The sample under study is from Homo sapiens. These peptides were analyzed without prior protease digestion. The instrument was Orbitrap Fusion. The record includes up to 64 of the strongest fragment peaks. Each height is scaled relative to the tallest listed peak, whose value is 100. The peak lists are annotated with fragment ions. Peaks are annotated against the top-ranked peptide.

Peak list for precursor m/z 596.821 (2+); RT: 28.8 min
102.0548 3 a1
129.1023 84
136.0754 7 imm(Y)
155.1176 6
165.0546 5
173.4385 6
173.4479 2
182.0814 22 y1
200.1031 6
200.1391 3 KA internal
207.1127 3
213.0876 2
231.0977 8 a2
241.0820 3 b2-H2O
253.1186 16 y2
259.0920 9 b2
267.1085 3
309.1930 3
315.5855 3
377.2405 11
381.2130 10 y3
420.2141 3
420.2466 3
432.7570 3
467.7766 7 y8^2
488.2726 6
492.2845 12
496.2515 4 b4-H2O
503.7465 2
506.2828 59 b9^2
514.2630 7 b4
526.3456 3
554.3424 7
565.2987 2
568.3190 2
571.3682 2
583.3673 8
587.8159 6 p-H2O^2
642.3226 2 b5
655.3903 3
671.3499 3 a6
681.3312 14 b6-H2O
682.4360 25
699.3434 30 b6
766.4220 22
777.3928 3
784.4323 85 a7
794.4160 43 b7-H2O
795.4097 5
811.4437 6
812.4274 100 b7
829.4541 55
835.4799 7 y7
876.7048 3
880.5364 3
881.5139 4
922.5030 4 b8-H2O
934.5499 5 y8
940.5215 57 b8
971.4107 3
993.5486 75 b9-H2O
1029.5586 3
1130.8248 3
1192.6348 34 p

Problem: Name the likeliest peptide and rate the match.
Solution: EEVRQGLKAY
Certainty: 99%
Close rivals: none close

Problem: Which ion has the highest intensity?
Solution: That peak, m/z 812.4274, is b7: the first 7 residues (EEVRQGL), charge 1+.